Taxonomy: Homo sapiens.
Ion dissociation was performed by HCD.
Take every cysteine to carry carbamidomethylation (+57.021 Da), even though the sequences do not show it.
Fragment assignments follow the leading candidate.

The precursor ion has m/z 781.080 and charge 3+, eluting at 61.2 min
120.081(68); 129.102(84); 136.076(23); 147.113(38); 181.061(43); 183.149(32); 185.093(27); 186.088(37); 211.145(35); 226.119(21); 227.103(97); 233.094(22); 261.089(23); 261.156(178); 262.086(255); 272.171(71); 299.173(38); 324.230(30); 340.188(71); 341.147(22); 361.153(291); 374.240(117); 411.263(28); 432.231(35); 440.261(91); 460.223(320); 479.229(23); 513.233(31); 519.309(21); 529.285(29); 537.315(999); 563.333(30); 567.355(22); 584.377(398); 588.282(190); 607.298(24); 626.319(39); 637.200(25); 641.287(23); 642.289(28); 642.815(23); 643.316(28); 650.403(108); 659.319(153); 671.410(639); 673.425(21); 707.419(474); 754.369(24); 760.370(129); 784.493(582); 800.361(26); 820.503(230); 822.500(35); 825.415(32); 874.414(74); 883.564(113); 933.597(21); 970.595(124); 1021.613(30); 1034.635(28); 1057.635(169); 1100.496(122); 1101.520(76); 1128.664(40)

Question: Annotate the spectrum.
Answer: 129.102 y1-H2O | 147.113 y1 | 183.149 internal PL-CO | 185.093 internal SP | 211.145 internal PL | 227.103 internal PE | 261.156 y2 | 262.086 b2 | 299.173 internal VQA | 324.230 internal PLL | 340.188 internal PEL | 341.147 internal GGPE | 361.153 b3 | 374.240 y3 | 411.263 internal LSPL | 432.231 a4 | 460.223 b4 | 567.355 y5-NH3 | 584.377 y5 | 588.282 b5 | 642.289 b6-NH3 | 659.319 b6 | 671.410 y6 | 760.370 b7 | 784.493 y7 | 800.361 b8-NH3 | 874.414 b9 | 883.564 y8 | 970.595 y9 | 1057.635 y10 | 1100.496 b11 | 1128.664 y11

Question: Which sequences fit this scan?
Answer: NM(ox)VVQATGGPELASSVLSPLLNK (90%)

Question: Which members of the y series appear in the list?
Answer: y1, y2, y3, y5, y6, y7, y8, y9, y10 and y11.

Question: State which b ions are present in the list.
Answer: b2, b3, b4, b5, b6, b7, b9 and b11.

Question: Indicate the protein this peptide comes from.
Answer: Epidermal growth factor receptor kinase substrate 8 (EPS8, Q12929), residues 366 to 388.

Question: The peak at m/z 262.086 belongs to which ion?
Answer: m/z 262.086 is identified as b2, representing the first 2 residues (NM), charge 1+.